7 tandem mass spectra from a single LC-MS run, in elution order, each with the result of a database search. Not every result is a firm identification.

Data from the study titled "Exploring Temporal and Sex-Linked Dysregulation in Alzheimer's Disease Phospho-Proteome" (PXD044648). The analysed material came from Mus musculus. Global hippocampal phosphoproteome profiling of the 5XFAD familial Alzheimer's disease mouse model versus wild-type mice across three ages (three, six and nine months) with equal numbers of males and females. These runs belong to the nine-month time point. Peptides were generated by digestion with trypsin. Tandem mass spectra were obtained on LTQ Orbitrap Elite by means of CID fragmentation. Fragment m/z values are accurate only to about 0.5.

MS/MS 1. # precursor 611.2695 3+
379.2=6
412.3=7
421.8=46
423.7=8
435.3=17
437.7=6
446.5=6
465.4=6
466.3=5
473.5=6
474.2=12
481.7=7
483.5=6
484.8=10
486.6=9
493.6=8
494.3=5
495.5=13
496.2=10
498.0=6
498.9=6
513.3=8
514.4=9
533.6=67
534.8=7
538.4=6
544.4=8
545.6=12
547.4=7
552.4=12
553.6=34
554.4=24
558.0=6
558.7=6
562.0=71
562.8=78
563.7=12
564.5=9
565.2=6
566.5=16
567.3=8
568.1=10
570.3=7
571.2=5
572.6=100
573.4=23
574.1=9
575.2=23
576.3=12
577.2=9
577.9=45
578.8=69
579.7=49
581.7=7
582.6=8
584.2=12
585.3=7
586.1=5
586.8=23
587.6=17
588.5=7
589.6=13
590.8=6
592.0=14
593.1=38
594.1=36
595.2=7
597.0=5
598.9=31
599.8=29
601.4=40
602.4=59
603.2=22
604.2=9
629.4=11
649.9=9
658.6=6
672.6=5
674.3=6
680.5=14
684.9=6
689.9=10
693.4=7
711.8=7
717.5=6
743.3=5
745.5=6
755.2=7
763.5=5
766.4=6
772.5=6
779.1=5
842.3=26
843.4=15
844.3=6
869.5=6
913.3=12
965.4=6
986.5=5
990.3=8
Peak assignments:
y4 474.2
y5 +T 575.2
y6 +V 674.3
y7 +A 745.5
y8 +P 842.3
y8++ 421.8
y10 +GS 986.5
b9++ 423.7
b11 +GS 990.3
b12++ +P 544.4
b14++ +AV 629.4
b12-H3PO4++ or b11++ 495.5
precursor-H3PO4+++ 578.8
Ranked matches: {"S[Phospho]SSSSSSGVGSPAVTPTEK": "very low", "SSS[Phospho]SSSSGVGSPAVTPTEK": "very low", "SS[Phospho]SSSSSGVGSPAVTPTEK": "very low", "SSSSS[Phospho]SSGVGSPAVTPTEK": "very low"}
Positional isomers that this scan does not fully resolve.

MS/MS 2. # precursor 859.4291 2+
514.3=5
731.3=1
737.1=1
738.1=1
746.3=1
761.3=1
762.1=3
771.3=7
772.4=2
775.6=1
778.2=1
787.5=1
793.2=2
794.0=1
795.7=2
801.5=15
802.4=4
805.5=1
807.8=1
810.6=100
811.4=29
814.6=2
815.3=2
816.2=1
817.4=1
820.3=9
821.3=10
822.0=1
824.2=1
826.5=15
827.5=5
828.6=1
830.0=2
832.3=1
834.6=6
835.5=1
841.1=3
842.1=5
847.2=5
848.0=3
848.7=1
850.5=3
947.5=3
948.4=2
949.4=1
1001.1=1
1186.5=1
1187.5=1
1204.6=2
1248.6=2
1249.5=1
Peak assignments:
b4 514.3
b6 +EQ 771.3
b11-H3PO4 1248.6
precursor-H3PO4++ 810.6
b6 13C 772.4
b11-H3PO4 13C 1249.5
Ranked matches: {"RLEDEQPPTLS[Phospho]PKK": "medium", "RLEDEQPPT[Phospho]LSPKK": "very low"}
Positional isomers that this scan does not fully resolve.

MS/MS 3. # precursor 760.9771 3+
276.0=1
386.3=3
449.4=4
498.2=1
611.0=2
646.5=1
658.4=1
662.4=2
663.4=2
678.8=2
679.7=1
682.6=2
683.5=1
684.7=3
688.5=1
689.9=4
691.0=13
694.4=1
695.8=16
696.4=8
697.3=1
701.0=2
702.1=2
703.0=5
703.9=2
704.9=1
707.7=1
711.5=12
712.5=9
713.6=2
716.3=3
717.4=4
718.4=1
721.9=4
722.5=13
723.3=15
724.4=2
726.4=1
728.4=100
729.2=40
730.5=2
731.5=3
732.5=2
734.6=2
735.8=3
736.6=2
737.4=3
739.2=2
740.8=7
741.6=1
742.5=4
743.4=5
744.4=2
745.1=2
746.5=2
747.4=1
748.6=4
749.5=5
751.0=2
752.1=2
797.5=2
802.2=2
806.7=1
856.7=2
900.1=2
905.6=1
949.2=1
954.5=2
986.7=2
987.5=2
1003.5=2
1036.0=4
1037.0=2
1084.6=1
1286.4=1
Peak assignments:
y6++ 386.3
y8-H3PO4++ 449.4
y13-H3PO4++ 748.6
y16-H3PO4++ 900.1
b18-H3PO4++ 954.5
y18+++ or y19-H3PO4+++ 691.0
precursor-H3PO4+++ 728.4
Ranked matches: {"LPSSSSEMGS[Phospho]QDGS[Phospho]PLRETR": "fairly high"}

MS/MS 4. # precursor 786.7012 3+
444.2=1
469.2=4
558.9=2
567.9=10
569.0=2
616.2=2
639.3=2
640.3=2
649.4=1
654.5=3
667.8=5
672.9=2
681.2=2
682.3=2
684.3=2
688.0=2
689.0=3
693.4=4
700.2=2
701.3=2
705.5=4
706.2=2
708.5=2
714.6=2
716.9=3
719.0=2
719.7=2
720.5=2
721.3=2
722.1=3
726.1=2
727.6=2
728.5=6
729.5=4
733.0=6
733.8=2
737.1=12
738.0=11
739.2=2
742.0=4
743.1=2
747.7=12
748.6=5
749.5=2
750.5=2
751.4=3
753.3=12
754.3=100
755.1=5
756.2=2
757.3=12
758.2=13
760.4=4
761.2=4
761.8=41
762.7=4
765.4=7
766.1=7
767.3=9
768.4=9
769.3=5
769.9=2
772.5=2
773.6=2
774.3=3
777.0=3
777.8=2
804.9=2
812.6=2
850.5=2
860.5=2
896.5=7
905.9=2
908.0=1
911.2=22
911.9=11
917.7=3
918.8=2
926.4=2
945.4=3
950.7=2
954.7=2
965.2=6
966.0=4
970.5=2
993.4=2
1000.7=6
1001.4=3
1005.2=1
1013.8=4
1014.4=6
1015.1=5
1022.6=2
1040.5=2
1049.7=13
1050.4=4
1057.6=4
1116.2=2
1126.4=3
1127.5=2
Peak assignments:
y4 469.2
y11++ 567.9
y19++ 1049.7
b8 926.4
b10-H3PO4 1126.4
b17-H3PO4++ 896.5
precursor-H3PO4+++ 754.3
b10-H3PO4 13C 1127.5
Ranked matches: {"IM[Oxidation]APPERDMS[Phospho]PPEGDVAPPKK": "high"}

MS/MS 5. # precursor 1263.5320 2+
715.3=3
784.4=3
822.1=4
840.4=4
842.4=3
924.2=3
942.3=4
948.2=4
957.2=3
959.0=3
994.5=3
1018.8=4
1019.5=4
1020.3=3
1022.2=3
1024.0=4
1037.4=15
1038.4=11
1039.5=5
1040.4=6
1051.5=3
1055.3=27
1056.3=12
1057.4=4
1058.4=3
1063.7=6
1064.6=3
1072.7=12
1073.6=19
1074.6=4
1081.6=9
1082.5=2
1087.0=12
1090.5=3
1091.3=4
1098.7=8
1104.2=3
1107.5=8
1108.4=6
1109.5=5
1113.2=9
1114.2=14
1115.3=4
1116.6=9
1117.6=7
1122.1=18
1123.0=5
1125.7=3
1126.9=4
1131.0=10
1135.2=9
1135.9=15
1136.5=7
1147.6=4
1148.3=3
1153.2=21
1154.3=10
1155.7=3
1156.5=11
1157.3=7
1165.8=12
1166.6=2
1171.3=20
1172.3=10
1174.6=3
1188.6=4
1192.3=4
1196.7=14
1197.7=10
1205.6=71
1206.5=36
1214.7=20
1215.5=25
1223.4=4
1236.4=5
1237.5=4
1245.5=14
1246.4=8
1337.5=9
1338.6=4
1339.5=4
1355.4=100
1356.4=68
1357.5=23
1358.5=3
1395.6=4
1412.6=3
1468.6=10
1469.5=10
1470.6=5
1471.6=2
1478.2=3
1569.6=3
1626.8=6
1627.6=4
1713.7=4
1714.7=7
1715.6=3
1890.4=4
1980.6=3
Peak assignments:
y10 1114.2
y13 +PSG 1355.4
y14 +L 1468.6
y15 +T 1569.6
y17 +SG 1713.7
y22++ 1156.5
b9 957.2
b22++ 1131.0
y22-H3PO4++ 1107.5
b7-H3PO4 715.3
y11 or b11 1171.3
b13-H2O or y13-H2O 1337.5
precursor-H3PO4++ 1214.7
y10 13C 1115.3
y13 13C 1356.4
y14 13C 1469.5
Ranked matches: {"TLSQS[Phospho]SESGTLPSGPPGHTMEVSC[Carbamidomethyl]": "low", "TLSQSS[Phospho]ESGTLPSGPPGHTMEVSC[Carbamidomethyl]": "very low", "TLS[Phospho]QSSESGTLPSGPPGHTMEVSC[Carbamidomethyl]": "very low", "TLSQSSES[Phospho]GTLPSGPPGHTMEVSC[Carbamidomethyl]": "very low"}
Positional isomers that this scan does not fully resolve.

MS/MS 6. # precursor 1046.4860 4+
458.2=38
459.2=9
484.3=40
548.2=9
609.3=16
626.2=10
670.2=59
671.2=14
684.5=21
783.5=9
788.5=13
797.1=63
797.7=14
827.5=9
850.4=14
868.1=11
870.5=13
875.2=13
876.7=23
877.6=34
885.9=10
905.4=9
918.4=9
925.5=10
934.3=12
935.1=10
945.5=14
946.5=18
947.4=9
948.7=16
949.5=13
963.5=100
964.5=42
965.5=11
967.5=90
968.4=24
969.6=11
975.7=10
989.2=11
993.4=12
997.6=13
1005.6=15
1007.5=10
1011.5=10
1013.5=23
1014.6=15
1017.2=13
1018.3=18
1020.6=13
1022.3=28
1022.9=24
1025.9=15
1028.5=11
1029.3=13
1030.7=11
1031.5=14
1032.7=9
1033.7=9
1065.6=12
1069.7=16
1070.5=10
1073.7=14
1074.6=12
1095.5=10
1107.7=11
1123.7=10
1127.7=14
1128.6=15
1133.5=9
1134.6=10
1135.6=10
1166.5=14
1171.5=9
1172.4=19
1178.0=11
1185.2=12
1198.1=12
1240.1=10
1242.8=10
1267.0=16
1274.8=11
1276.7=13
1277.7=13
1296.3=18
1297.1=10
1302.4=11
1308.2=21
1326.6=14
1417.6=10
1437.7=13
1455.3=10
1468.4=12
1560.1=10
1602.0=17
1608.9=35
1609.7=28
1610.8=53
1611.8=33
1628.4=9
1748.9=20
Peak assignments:
y4 458.2
y6 +PD 670.2
y7 +L 783.5
y8 +S 870.5
y9 +P 967.5
y9++ 484.3
y10 +Q 1095.5
y13++ +GSQ 684.5
y15++ +PQ 797.1
y23++ 1326.6
y25++ +QE 1455.3
y28++ +PTI 1610.8
b8 850.4
b9 +I 963.5
b12 +PTI 1274.8
b28++ 1608.9
b9-H2O 945.5
b9-NH3 946.5
precursor-H3PO4++++ 1022.3
y4 13C 459.2
y6 13C 671.2
b9-NH3 13C 947.4
b9 13C 964.5
y9 13C 968.4
Ranked matches: {"QILPTPSLIPTIQEEEDS[Phospho]DEDC[Carbamidomethyl]PQGSQQPSLPDPVSR": "medium", "QILPTPSLIPT[Phospho]IQEEEDSDEDC[Carbamidomethyl]PQGSQQPSLPDPVSR": "very low"}
Positional isomers that this scan does not fully resolve.

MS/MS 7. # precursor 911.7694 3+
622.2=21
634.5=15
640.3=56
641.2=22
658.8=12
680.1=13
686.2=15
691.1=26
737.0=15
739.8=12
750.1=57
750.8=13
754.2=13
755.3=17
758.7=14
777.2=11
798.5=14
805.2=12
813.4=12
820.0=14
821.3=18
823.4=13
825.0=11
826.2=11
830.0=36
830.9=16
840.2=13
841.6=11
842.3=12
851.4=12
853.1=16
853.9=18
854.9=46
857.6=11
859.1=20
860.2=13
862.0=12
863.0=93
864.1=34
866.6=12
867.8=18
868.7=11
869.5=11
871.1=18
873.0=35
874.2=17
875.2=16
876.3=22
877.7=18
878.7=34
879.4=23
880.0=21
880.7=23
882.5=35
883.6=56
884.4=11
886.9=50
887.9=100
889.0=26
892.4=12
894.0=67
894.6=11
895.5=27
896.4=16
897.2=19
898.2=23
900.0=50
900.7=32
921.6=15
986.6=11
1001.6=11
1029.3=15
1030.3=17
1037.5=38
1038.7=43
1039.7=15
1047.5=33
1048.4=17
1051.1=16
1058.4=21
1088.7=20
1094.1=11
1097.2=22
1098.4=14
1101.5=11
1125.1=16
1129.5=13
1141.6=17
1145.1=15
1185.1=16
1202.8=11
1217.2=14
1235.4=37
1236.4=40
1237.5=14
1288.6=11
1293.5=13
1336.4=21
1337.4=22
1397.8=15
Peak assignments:
y7 686.2
y8 +S[Phospho] 853.1
y10 +PS 1037.5
y12 +PT 1235.4
y13 +T 1336.4
b7 640.3
b10 +PLA 921.6
b14 1397.8
b15++ +T 750.1
b16++ +P 798.5
y8-H3PO4 755.3
y9-H3PO4 842.3
precursor-H3PO4+++ 879.4
b7 13C 641.2
Ranked matches: {"GPDTGLVPLAYVTLTPTPSS[Phospho]PPGSSQN": "low", "GPDTGLVPLAY[Phospho]VTLTPTPSSPPGSSQN": "very low", "PGDTGLVPLAYVTLTPTPS[Phospho]SPPGSSQN": "very low"}